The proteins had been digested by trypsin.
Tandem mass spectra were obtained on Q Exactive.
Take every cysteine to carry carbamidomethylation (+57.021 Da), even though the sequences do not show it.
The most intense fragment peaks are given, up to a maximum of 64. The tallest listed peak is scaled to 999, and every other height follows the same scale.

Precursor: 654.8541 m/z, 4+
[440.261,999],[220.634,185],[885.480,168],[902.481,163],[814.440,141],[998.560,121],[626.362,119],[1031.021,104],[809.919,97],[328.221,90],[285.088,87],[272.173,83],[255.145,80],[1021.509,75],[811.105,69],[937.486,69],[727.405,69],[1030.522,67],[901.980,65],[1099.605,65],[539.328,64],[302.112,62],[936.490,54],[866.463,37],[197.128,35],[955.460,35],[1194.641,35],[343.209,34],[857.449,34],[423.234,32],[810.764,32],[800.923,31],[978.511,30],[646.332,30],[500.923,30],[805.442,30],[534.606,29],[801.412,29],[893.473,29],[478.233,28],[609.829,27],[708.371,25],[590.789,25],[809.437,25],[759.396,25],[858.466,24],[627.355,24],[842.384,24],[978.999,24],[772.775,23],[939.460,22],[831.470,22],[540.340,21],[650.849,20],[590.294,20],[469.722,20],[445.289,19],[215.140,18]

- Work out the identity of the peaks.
  int(VP) = 197.128, int(TL) = 215.140, y4++ = 220.634, y2-NH3 = 255.145, y2 = 272.173, b2 = 302.112, y3 = 343.209, y4-NH3 = 423.234, y4 = 440.261, b8-NH3++ = 469.722, b8++ = 478.233, y5 = 539.328, b11-NH3++ = 590.294, y12-H2O++ = 609.829, y6 = 626.362, y7 = 727.405, b14++ = 759.396, b15-H2O++ = 800.923, b15-NH3++ = 801.412, b15++ = 809.919, y24+++ = 810.764, y24+++ isotope = 811.105, y8 = 814.440, y17++ = 831.470, b7 = 842.384, b16-H2O++ = 857.449, b16++ = 866.463, y9 = 885.480, b17-NH3++ = 893.473, b17++ = 901.980, b18-H2O++ = 936.490, b8 = 955.460, y10 = 998.560, b20-H2O++ = 1030.522, b20-NH3++ = 1031.021, y11 = 1099.605

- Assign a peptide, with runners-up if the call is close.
  WDASRPELVAALAHTLASTSVPAPR
Assignment confidence: 0.99

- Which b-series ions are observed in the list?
  b2, b7, b8, b14, b15, b16 and b17.

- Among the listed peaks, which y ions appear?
  y2, y3, y4, y5, y6, y7, y8, y9, y10, y11, y17 and y24.